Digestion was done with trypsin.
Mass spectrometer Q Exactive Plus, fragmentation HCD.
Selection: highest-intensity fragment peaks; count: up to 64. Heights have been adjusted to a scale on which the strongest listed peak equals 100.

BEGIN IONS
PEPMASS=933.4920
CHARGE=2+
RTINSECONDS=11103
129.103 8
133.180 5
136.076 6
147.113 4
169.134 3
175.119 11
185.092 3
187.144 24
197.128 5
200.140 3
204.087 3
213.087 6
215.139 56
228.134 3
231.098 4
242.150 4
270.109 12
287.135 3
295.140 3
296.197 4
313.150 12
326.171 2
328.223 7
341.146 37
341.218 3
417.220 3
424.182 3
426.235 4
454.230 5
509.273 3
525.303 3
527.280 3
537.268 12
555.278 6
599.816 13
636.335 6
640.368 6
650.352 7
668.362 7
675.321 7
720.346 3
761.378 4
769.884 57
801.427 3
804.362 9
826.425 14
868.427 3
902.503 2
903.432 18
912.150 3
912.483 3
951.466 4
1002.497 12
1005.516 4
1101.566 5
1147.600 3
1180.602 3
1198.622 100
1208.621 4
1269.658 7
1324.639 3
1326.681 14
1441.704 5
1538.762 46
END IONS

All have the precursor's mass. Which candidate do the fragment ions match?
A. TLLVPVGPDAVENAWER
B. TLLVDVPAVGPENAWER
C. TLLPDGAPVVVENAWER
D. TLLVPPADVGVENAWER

It is C, TLLPDGAPVVVENAWER. Tally of matched b and y ions: 10 for A, 10 for B, 17 for C and 10 for D.

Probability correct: 99%
Peak assignments:
175.119 y1+
185.092 int. PD-CO
187.144 a2+
197.128 b2-H2O+
213.087 int. PD
215.139 b2+
270.109 int. PDG
287.135 y2-NH3+
296.197 int. PVV
326.171 int. LPD
328.223 b3+
341.146 int. PDGA
537.268 int. PDGAPV
599.816 y10++
640.368 a7+
650.352 b7-H2O+
668.362 b7+
675.321 y5+
761.378 y14-NH3++
769.884 y14++
804.362 y6+
826.425 y15++
903.432 y7+
1002.497 y8+
1101.566 y9+
1180.602 y10-H2O+
1198.622 y10+
1269.658 y11+
1326.681 y12+
1441.704 y13+
1538.762 y14+